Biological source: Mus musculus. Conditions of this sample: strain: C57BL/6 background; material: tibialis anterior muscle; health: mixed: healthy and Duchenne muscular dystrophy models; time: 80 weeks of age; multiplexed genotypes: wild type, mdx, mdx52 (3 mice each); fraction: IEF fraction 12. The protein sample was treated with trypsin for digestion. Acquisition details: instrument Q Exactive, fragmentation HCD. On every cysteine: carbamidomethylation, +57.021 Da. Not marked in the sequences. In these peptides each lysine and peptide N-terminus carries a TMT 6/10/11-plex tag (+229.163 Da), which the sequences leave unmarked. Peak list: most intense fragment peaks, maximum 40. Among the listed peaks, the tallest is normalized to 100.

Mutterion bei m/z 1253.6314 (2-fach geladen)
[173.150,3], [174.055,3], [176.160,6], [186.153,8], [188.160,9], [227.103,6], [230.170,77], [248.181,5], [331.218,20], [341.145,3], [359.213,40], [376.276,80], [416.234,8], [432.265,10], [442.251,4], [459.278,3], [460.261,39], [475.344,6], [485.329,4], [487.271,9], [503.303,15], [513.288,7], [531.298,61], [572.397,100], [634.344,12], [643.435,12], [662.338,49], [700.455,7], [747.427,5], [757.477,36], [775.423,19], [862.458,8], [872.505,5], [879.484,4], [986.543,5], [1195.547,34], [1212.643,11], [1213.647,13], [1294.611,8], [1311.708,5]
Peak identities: 376.28 -> y1 | 475.34 -> y2 | 572.40 -> y3 | 643.44 -> y4 | 700.46 -> y5 | 757.48 -> y6 | 872.51 -> y7 | 986.54 -> y8 | 1212.64 -> y10 | 1311.71 -> y11 | 359.21 -> b1 | 460.26 -> b2 | 531.30 -> b3 | 662.34 -> b4 | 775.42 -> b5 | 862.46 -> b6 | 1195.55 -> b8 | 1294.61 -> b9 | 442.25 -> b2-H2O | 513.29 -> b3-H2O | 331.22 -> a1 | 432.27 -> a2 | 503.30 -> a3 | 634.34 -> a4 | 747.43 -> a5 | 227.10 -> internal PE | 341.15 -> internal PEN | 230.17 -> cleaved tag | 1213.65 -> y10 isotope
Proposed sequence: ETAMLSW(diox)DVPENDGGAPVK
Est. probability: 90%
Also possible: nothing close
Molecular formula: C103[13C]8H174N24[15N]2O37S
Mass error: +0.8 ppm
Explained intensity: 92%
Backbone bonds with an ion: 16 of 18
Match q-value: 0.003
Source protein: Titin (Ttn, A2ASS6)
Location: 28081-28099
Organism: Mus musculus
Order not fixed by the main ion series: W7-D8, P10-E11